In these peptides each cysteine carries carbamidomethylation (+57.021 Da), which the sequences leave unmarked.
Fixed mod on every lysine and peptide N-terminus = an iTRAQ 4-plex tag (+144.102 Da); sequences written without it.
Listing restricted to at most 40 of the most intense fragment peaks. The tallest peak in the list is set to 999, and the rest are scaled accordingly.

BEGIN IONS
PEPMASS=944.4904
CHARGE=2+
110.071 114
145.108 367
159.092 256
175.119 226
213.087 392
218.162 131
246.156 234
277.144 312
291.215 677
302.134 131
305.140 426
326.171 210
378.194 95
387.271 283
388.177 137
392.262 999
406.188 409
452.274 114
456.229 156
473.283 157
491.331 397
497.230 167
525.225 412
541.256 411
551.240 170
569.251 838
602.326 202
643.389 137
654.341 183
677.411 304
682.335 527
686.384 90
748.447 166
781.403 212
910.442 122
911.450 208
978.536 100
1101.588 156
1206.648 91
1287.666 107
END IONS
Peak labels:
* 291.215 = y1+
* 392.262 = y2+
* 491.331 = y3+
* 677.411 = y4+
* 748.447 = y5+
* 978.536 = y7+
* 1206.648 = y9+
* 305.140 = b1+
* 406.188 = b2+
* 569.251 = b3+
* 682.335 = b4+
* 781.403 = b5+
* 910.442 = b6+
* 388.177 = b2-H2O+
* 551.240 = b3-H2O+
* 277.144 = a1+
* 378.194 = a2+
* 541.256 = a3+
* 654.341 = a4+
* 302.134 = int TEA
* 159.092 = imm. W
* 145.108 = whole tag
Rank 1: CTYIVETEAWVTK (confidence 99%)
Chemical formula: C80[13C]6H134N18[15N]2O25S
Monoisotopic mass: 1886.9692 Da
Precursor error: -1.5 ppm
Intensity explained: 68%
Bond coverage: 11 of 12
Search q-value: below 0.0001
Protein: Cystatin-12 (Cst12, Q9DAN8)
Position in protein: 105-117

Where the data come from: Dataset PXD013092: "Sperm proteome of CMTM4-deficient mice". Sample: Mus musculus. The sample: material: sperm; itraq mix: Cmtm4 knockout and wild type. Protein cleavage by trypsin. The peptides were measured on Q Exactive.